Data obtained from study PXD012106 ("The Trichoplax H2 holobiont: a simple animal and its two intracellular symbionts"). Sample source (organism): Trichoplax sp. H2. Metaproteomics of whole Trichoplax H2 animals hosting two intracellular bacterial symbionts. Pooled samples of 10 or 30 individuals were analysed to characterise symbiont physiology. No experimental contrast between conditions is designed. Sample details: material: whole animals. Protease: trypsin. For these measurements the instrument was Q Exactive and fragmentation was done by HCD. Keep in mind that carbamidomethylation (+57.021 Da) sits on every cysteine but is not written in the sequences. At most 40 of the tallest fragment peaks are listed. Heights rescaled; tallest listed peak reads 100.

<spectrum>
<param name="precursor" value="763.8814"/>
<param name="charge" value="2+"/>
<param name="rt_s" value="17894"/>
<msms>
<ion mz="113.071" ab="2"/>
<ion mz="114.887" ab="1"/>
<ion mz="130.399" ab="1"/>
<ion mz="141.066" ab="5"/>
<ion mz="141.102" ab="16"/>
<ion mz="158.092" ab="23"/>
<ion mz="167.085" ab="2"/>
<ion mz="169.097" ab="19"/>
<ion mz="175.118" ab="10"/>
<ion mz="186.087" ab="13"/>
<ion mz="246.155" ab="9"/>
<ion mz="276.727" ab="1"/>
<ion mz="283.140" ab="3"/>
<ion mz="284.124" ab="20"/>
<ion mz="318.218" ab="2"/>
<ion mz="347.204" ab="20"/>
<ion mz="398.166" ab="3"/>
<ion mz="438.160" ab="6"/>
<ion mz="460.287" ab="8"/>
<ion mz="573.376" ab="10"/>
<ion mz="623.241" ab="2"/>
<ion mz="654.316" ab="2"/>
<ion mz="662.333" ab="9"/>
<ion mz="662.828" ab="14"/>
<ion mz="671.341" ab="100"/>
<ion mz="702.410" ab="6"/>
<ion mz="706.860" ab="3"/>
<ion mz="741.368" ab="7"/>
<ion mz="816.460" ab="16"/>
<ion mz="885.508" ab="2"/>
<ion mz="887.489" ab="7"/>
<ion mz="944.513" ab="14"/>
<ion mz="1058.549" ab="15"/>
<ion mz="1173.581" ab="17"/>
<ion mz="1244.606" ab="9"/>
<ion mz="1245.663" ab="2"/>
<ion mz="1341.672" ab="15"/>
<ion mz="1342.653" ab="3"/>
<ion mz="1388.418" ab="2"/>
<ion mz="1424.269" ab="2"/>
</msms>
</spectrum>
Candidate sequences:
1. NAPADNGANELLTAR: 0.99
Modifications: none
Monoisotopic mass: 1525.7485 Da
Mass error: -0.2 ppm
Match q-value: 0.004
Protein match: Receptor expression-enhancing protein (TRIADDRAFT_37376, B3RSD9)
Specificity: one end was not made by the enzyme
Order not fixed by the main ion series: none
Assigned peaks: 141.102 is internal AP-CO; 158.092 is a2; 169.097 is internal AP; 175.118 is y1; 186.087 is b2; 246.155 is y2; 283.140 is b3; 284.124 is internal PAD; 347.204 is y3; 398.166 is internal PADN; 460.287 is y4; 573.376 is y5; 623.241 is b7-NH3; 662.333 is y13-H2O++; 662.828 is y13-NH3++; 671.341 is y13++; 702.410 is y6; 706.860 is y14++; 816.460 is y7; 887.489 is y8; 944.513 is y9; 1058.549 is y10; 1173.581 is y11; 1244.606 is y12; 1341.672 is y13